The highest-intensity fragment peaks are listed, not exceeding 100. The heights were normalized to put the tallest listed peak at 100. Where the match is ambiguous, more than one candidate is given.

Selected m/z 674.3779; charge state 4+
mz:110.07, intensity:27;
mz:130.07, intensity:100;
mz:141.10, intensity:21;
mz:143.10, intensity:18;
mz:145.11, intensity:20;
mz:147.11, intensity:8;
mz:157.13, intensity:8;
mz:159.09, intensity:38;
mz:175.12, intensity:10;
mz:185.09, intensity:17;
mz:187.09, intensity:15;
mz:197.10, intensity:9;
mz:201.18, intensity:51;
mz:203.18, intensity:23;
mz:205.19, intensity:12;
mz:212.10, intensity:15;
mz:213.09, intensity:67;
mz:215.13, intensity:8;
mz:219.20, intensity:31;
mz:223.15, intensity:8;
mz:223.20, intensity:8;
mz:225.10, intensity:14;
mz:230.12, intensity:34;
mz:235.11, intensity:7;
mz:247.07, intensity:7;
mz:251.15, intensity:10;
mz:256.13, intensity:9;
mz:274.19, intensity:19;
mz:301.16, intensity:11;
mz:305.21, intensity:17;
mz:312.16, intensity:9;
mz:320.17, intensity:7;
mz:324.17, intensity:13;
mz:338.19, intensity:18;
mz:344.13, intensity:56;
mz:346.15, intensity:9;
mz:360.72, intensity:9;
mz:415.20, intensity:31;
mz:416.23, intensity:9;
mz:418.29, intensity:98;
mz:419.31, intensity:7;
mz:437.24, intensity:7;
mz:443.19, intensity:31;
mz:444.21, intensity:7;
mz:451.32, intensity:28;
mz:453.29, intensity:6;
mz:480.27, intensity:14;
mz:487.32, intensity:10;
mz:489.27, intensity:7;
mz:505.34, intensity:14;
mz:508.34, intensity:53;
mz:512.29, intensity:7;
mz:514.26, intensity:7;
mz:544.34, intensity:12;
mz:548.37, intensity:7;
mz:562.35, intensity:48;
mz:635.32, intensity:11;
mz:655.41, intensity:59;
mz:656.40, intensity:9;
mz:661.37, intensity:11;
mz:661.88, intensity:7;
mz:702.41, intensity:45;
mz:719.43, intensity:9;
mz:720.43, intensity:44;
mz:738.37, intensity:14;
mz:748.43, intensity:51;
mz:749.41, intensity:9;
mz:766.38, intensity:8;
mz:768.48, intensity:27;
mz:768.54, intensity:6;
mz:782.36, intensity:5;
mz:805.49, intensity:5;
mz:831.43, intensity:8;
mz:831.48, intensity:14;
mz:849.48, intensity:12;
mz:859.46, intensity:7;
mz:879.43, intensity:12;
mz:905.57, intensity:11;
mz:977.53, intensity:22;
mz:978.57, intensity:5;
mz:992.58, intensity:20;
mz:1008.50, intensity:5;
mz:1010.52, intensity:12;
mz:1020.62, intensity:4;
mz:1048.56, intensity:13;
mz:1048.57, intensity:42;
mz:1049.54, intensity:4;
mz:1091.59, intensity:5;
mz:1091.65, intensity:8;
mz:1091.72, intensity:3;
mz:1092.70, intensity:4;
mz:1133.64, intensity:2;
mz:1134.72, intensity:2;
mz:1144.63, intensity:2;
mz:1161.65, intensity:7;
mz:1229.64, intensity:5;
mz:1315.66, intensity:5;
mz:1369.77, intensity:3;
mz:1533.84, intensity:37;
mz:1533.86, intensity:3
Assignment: [iTRAQ8plex]-ISGWTQALPDMVVSHLFGK[iTRAQ8plex] (99%)
Elemental formula: C110[13C]14H196N30[15N]2O32S | Matched intensity: 38% | Bonds covered: 13 of 18 | Protein match: Protein NDRG1 (NDRG1, Q92597) | Residues: 180-198 | Species: Homo sapiens | Order not shown by the fragments: S2-G3, P9-V12, S14-H15
Fragment ions: imm(H) at 110.07, imm(W) at 159.09, b1 at 418.29, internal PDMV at 443.19, y1 at 451.32, b2-H2O at 487.32, y2 at 508.34, b3-H2O at 544.34, b3 at 562.35, y3 at 655.41, a4 at 720.43, b4 at 748.43, y4 at 768.48, b5 at 849.48, b6 at 977.53, y6 at 992.58, b7 at 1048.57, y7 at 1091.65, b8-NH3 at 1144.63, b8 at 1161.65, y11 at 1533.84

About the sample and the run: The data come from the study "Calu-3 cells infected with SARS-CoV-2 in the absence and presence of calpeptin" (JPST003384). Species sampled: Homo sapiens. Cell lysate proteins digested and fractionated (apparently cation exchange, CEX fractions); 85 min LC gradient on a TripleTOF 5600. Conditions of this sample: strain: Calu-3; material: cells. Enzymatic digestion was performed using trypsin. Instrument used: TripleTOF 5600.